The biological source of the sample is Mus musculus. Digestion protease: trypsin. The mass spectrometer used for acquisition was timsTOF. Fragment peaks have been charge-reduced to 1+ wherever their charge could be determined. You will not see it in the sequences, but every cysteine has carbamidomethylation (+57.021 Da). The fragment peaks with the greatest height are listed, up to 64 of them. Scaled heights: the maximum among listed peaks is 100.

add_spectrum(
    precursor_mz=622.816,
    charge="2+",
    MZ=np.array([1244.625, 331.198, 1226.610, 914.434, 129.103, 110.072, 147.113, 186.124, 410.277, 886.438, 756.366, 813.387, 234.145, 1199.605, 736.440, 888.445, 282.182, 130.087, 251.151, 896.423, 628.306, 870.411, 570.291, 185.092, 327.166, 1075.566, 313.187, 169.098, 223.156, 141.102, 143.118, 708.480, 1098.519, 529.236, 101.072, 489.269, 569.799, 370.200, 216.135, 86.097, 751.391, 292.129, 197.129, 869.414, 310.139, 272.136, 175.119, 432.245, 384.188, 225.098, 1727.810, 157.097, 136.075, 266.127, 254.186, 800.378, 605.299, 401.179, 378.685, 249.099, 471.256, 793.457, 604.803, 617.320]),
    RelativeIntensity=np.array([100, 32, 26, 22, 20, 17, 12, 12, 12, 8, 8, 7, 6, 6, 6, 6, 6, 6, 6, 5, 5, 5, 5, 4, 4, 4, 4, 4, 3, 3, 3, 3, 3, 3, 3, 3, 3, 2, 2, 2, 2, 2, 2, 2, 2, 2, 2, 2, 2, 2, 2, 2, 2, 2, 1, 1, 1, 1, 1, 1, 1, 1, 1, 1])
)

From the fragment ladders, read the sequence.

From precursor m/z 622.816 and charge 2+, the neutral mass comes to 1243.617 Da.

In the y series, reading runs from the C-terminus and begins at water plus a proton (19.018):
y1 147.113: +128.095 = K
y2 234.145: +87.032 = S
y3 331.198: +97.053 = P
y4 432.245: +101.047 = T
y5 489.269: +57.024 = G
y6 617.320: +128.051 = Q
Delta mass, final y ion to intact peptide (MH+): 627.30 = an open gap

b ions: N-terminus first, starting mass one proton (1.007):
b2 272.136: +271.129 = maybe D + R; order not shown
b3 401.179: +129.043 = E
b4 529.236: +128.057 = Q
b5 628.306: +99.070 = V
b6 756.366: +128.060 = Q
b7 813.387: +57.021 = G
b8 914.434: +101.047 = T
b10 1098.519: +184.085 = maybe P + S; order not shown
Spacing between the final b ion and MH+ minus water: 128.10 = K

Result: [gap 271.129]EQVQGTPSK, incomplete where a mass is shown.

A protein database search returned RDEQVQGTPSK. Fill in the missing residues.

271.129 Da is RD, whose residues add up to 271.128.
The whole peptide comes to 1243.616 Da, against 1243.617 measured.

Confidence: 99%
Peak identities:
* 101.07 = imm(Q)
* 129.10 = y1-H2O+
* 130.09 = y1-NH3+
* 147.11 = y1+
* 216.14 = y2-H2O+
* 234.15 = y2+
* 272.14 = b2+
* 313.19 = y3-H2O+
* 331.20 = y3+
* 378.69 = b6++
* 384.19 = QGTP internal
* 401.18 = b3+
* 432.25 = y4+
* 471.26 = y5-H2O+
* 489.27 = y5+
* 529.24 = b4+
* 617.32 = y6+
* 628.31 = b5+
* 756.37 = b6+
* 813.39 = b7+
* 886.44 = a8+
* 896.42 = b8-H2O+
* 914.43 = b8+
* 1098.52 = b10+
* 1244.63 = precursor+